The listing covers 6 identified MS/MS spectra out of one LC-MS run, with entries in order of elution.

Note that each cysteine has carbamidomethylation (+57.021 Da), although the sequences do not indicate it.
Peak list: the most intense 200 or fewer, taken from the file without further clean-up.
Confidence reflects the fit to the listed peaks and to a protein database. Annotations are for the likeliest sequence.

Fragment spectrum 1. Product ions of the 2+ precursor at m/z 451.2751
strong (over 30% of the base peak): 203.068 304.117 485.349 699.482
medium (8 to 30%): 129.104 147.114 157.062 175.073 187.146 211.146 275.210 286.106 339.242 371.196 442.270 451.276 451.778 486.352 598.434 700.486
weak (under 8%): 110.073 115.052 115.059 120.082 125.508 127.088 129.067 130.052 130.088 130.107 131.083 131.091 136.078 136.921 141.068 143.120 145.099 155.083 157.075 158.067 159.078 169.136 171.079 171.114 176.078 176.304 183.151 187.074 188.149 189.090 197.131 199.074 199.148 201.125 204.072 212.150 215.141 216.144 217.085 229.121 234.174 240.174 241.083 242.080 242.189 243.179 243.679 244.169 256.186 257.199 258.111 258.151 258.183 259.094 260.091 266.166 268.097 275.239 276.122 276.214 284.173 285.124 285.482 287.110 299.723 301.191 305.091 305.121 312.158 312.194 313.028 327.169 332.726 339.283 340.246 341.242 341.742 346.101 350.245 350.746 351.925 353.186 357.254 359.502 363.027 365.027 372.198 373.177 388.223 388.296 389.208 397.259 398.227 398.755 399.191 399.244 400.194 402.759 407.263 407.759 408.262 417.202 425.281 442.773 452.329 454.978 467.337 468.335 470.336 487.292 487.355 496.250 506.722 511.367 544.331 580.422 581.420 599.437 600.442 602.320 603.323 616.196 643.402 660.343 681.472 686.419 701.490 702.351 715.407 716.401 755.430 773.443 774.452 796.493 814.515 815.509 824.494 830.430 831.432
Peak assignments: 129.104 y1-18, 130.088 y1-17, 130.107 y1-18 iso1, 131.091 y1-17 iso1, 147.114 y1, 175.073 a2, 176.078 a2 iso1, 183.151 internal LP-28, 187.146 internal TL-28, 188.149 internal TL-28 iso1, 189.090 internal DT-28, 197.131 internal TL-18, 199.074 internal DT-18, 203.068 b2, 204.072 b2 iso1, 211.146 internal LP, 212.150 internal LP iso1, 215.141 internal TL, 216.144 internal TL iso1, 217.085 internal DT, 242.189 internal LK, 243.179 y4^2+, 243.679 y4^2+ iso1, 257.199 y2-18, 258.183 y2-17, 275.210 y2, 276.122 a3, 276.214 y2 iso1, 286.106 b3-18, 287.110 b3-18 iso1, 299.723 y5^2+, 304.117 b3, 305.121 b3 iso1, 312.194 internal TLP, 339.242 internal PLK, 340.246 internal PLK iso1, 341.242 y6-18^2+, 341.742 y6-18^2+ iso1, 350.245 y6^2+, 350.746 y6^2+ iso1, 388.296 y3, 389.208 a4, 398.755 y7-18^2+, 399.191 b4-18, 399.244 y7-17^2+, 400.194 b4-18 iso1, 407.759 y7^2+, 408.262 y7^2+ iso1, 417.202 b4, 425.281 internal TLPL, 442.270 prec-18^2+, 442.773 prec-18^2+ iso1, 451.276 prec^2+, 451.778 prec^2+ iso1, 452.329 internal LPLK, 467.337 y4-18, 485.349 y4, 486.352 y4 iso1, 487.355 y4 iso2, 496.250 b5-18, 598.434 y5, 599.437 y5 iso1, 600.442 y5 iso2, 681.472 y6-18, 699.482 y6, 700.486 y6 iso1, 701.490 y6 iso2, 755.430 b7, 796.493 y7-18, 814.515 y7
Matches:
1) SDTLPLKK (high)

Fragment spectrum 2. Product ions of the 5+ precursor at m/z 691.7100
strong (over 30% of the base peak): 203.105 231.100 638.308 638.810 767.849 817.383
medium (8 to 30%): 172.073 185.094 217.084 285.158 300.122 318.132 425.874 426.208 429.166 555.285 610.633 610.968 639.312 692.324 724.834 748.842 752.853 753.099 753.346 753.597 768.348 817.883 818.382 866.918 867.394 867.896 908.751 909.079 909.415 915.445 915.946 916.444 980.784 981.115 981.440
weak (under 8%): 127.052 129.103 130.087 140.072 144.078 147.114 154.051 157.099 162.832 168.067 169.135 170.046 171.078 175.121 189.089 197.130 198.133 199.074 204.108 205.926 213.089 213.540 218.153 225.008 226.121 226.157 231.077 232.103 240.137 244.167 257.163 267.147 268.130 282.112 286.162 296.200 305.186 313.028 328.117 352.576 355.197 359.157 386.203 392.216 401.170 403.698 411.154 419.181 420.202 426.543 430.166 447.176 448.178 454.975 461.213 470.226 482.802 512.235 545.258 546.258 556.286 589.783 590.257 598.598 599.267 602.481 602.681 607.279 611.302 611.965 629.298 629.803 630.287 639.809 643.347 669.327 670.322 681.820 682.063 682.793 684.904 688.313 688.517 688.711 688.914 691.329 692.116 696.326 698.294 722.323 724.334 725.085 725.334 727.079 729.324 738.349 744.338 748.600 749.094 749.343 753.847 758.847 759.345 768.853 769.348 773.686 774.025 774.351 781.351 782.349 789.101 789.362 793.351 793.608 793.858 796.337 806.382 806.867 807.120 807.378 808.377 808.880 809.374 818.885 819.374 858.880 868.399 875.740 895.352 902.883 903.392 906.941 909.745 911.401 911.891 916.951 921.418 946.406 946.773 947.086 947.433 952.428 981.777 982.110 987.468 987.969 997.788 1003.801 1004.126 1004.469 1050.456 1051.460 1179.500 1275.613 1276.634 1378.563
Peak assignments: 129.103 y1-18, 130.087 y1-17, 147.114 y1, 157.099 internal PS-28, 169.135 internal PV-28, 185.094 internal PS, 189.089 internal ES-28, 197.130 internal PV, 198.133 internal PV iso1, 199.074 internal ES-18, 203.105 internal TE-28, 204.108 internal TE-28 iso1, 213.089 internal DP, 217.084 internal ES, 218.153 y2, 226.157 internal PK, 231.100 internal TE, 232.103 internal TE iso1, 296.200 internal PVV, 300.122 internal TES-18, 305.186 y3, 318.132 internal TES, 359.157 internal VSGD, 392.216 y4, 401.170 internal SEPS, 403.698 y7^2+, 425.874 y11^3+, 426.208 y11^3+ iso1, 426.543 y11^3+ iso2, 447.176 internal TESE, 448.178 internal TESE iso1, 461.213 b7^2+, 470.226 internal DPKE, 512.235 y14^3+, 545.258 y15^3+, 555.285 y5, 556.286 y5 iso1, 589.783 y10^2+, 610.633 y17^3+, 610.968 y17^3+ iso1, 611.302 y17^3+ iso2, 629.298 y11-18^2+, 629.803 y11-18^2+ iso1, 638.308 y11^2+, 638.810 y11^2+ iso1, 639.312 y11^2+ iso2, 639.809 y11^2+ iso3, 669.327 y6, 688.313 prec-17^5+, 688.517 prec-17^5+ iso1, 688.711 prec-17^5+ iso2, 688.914 prec-17^5+ iso3, 724.334 y13^2+, 724.834 y13^2+ iso1, 725.334 y13^2+ iso2, 758.847 y14-18^2+, 759.345 y14-17^2+, 767.849 y14^2+, 768.348 y14^2+ iso1, 768.853 y14^2+ iso2, 769.348 y14^2+ iso3, 789.362 y7-17, 806.382 y7, 817.383 y15^2+, 817.883 y15^2+ iso1, 818.382 y15^2+ iso2, 818.885 y15^2+ iso3, 866.918 y16^2+, 902.883 b16-17^2+, 903.392 b16-17^2+ iso1, 906.941 y17-17^2+, 911.401 b16^2+, 915.445 y17^2+, 915.946 y17^2+ iso1, 916.444 y17^2+ iso2, 916.951 y17^2+ iso3, 921.418 b7, 952.428 b17-17^2+, 987.468 y19^2+, 987.969 y19^2+ iso1, 1050.456 y9, 1051.460 y9 iso1, 1275.613 y11
Matches:
1) SCRMRTESEPSCGSPVVSGDPKEDHNYSSAK (high)

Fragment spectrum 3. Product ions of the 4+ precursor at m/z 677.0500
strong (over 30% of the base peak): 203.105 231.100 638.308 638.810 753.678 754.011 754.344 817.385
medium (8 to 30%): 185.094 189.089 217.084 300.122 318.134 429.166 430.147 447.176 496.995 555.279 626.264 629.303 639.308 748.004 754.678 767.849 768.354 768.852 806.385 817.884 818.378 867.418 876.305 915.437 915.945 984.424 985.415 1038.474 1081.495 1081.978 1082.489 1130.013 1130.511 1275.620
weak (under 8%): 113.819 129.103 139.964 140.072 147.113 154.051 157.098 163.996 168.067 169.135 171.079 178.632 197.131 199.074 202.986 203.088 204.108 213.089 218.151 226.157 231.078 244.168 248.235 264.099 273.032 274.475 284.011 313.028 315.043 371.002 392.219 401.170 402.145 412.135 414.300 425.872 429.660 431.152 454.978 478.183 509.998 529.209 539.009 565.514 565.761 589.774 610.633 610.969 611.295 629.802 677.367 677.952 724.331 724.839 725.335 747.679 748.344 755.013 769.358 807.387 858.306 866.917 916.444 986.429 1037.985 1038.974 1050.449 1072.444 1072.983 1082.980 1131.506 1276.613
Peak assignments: 129.103 y1-18, 147.113 y1, 218.151 y2, 231.100 a2, 392.219 y4, 401.170 internal SEPS, 402.145 internal PSCG, 425.872 y11^3+, 555.279 y5, 589.774 y10^2+, 610.633 y17^3+, 610.969 y17^3+ iso1, 629.303 y11-18^2+, 629.802 y11-18^2+ iso1, 638.308 y11^2+, 638.810 y11^2+ iso1, 639.308 y11^2+ iso2, 724.331 y13^2+, 724.839 y13^2+ iso1, 725.335 y13^2+ iso2, 767.849 y14^2+, 768.354 y14^2+ iso1, 768.852 y14^2+ iso2, 769.358 y14^2+ iso3, 806.385 y7, 807.387 y7 iso1, 817.385 y15^2+, 817.884 y15^2+ iso1, 858.306 b8-18, 866.917 y16^2+, 867.418 y16^2+ iso1, 876.305 b8, 915.437 y17^2+, 915.945 y17^2+ iso1, 916.444 y17^2+ iso2, 1050.449 y9, 1072.444 b10, 1275.620 y11, 1276.613 y11 iso1
Matches:
1) (ac)-ESEPSCGSPVVSGDPKEDHNYSSAK (high)

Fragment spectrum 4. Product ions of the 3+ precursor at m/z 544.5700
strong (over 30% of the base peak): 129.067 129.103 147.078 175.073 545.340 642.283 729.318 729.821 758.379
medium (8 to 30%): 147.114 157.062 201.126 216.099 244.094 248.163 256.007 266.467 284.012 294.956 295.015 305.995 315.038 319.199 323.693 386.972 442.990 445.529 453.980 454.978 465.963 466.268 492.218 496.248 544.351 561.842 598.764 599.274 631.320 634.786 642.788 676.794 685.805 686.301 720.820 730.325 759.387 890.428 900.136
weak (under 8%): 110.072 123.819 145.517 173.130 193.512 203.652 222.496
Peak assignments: 110.072 imm. H, 129.103 y1-18, 147.078 a2, 147.114 y1, 157.062 b2-18, 175.073 b2, 244.094 b3-18, 248.163 y2, 319.199 y3, 466.268 y4, 598.764 y10^2+, 642.283 y11^2+, 642.788 y11^2+ iso1, 676.794 y12-18^2+, 685.805 y12^2+, 686.301 y12^2+ iso1, 729.318 y13^2+, 729.821 y13^2+ iso1, 730.325 y13^2+ iso2, 758.379 y6, 759.387 y6 iso1
Matches:
1) SSSSSADDHYEFATK (high)

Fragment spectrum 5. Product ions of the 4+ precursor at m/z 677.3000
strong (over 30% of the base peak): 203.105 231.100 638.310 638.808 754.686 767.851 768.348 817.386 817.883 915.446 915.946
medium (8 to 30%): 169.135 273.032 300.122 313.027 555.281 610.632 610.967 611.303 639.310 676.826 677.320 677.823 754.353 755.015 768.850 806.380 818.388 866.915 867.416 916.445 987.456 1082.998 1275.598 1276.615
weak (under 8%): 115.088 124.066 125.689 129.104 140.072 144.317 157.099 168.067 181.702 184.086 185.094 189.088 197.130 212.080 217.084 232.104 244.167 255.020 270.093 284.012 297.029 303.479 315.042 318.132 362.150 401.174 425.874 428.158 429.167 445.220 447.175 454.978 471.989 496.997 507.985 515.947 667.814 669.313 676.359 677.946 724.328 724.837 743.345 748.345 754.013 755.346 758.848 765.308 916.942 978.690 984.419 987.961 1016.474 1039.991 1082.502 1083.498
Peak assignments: 129.104 y1-18, 157.099 internal PS-28, 169.135 internal PV-28, 185.094 internal PS, 189.088 internal SE-28, 197.130 internal PV, 217.084 internal SE, 425.874 y11^3+, 555.281 y5, 610.632 y17^3+, 610.967 y17^3+ iso1, 611.303 y17^3+ iso2, 638.310 y11^2+, 638.808 y11^2+ iso1, 639.310 y11^2+ iso2, 669.313 y6, 724.328 y13^2+, 758.848 y14-18^2+, 767.851 y14^2+, 768.348 y14^2+ iso1, 768.850 y14^2+ iso2, 806.380 y7, 817.386 y15^2+, 817.883 y15^2+ iso1, 818.388 y15^2+ iso2, 866.915 y16^2+, 867.416 y16^2+ iso1, 915.446 y17^2+, 915.946 y17^2+ iso1, 916.445 y17^2+ iso2, 916.942 y17^2+ iso3, 987.456 y19^2+, 987.961 y19^2+ iso1, 1275.598 y11
Matches:
1) (carb)-ESEPSCGSPVVSGDPKEDHNYSSAK (fairly high)

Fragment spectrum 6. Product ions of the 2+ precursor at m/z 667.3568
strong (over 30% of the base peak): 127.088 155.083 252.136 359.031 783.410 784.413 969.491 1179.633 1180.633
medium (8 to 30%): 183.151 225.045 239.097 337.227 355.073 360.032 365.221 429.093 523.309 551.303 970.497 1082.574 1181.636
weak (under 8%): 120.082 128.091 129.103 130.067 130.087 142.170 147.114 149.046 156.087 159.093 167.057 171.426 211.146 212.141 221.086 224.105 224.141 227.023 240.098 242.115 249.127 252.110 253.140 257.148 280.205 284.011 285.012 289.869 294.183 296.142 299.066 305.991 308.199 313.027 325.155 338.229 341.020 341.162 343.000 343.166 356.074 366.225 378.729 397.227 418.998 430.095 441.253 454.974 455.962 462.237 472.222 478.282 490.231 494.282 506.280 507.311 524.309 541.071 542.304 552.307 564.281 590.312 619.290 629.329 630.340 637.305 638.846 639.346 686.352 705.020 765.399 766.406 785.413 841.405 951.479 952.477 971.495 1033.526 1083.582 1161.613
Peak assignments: 120.082 imm. F, 127.088 a2, 128.091 a2 iso1, 129.103 y1-18, 130.087 y1-17, 147.114 y1, 155.083 b2, 156.087 b2 iso1, 159.093 imm. W, 183.151 internal PI-28, 211.146 internal PI, 224.105 internal PGS-18, 224.141 a3, 242.115 internal PGS, 249.127 internal TF, 252.136 b3, 253.140 b3 iso1, 294.183 y2, 308.199 internal PPI, 337.227 a4, 338.229 a4 iso1, 341.162 internal WPG, 343.166 internal PGST, 365.221 b4, 366.225 b4 iso1, 397.227 internal PIW, 441.253 y3, 490.231 internal PGSTF, 494.282 internal PPIW, 523.309 a5, 524.309 a5 iso1, 542.304 y4, 551.303 b5, 552.307 b5 iso1, 590.312 y10^2+, 629.329 y5, 637.305 internal PGSTFF, 638.846 y11^2+, 639.346 y11^2+ iso1, 686.352 y6, 765.399 y7-18, 766.406 y7-18 iso1, 783.410 y7, 784.413 y7 iso1, 785.413 y7 iso2, 951.479 y8-18, 969.491 y8, 970.497 y8 iso1, 971.495 y8 iso2, 1082.574 y9, 1083.582 y9 iso1, 1161.613 y10-18, 1179.633 y10, 1180.633 y10 iso1, 1181.636 y10 iso2
Matches:
1) GPPIWPGSTFFK (high)

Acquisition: The sample comes from Homo sapiens. These are HCD spectra.